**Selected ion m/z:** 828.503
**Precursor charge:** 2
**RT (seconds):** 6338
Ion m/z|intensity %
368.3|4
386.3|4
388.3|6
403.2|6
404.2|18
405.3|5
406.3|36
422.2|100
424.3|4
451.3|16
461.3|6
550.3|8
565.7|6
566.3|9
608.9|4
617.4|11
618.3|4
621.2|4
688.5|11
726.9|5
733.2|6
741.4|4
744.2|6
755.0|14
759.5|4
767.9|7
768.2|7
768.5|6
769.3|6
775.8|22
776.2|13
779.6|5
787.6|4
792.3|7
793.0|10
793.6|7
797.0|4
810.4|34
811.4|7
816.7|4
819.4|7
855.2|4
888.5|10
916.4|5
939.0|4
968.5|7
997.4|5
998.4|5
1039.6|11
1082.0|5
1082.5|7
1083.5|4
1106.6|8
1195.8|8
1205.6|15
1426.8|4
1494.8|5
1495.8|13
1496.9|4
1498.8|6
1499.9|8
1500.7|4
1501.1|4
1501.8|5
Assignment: (tmtpro)-GVGVAAEFAVK(tmtpro) [almost certain]
Modified residues: a TMTpro tag on the N-terminus and a TMTpro tag on K11; Molecular formula: C64[13C]14H128N14[15N]4O20; Explained intensity: 22%; Source protein: Heparin binding hemagglutinin HbhA (KY5_3754c, A0A291QAW6); Position in protein: 104-114; Species: Streptomyces formicae; Observed mass: 1654.991 Da; Order taken from the database: G1-V2, G3-V4, F8-A9
Labelled peaks: 451.3 y1; 461.3 b2; 550.3 y2; 617.4 b4; 618.3 b4 isotope; 688.5 b5; 741.4 b6-H2O; 759.5 b6; 768.5 y4; 888.5 b7; 968.5 y6; 1039.6 y7; 1106.6 b9; 1195.8 y9; 1205.6 b10

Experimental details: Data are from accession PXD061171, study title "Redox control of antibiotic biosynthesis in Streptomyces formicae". The material is from Streptomyces formicae. The sample: material: whole-cell biomass; medium: SFM agar; time: 5 days growth. Cleaved with trypsin. How were the spectra acquired? On Orbitrap Eclipse, using CID. Fragment masses are of low resolution, good to about 0.5 m/z.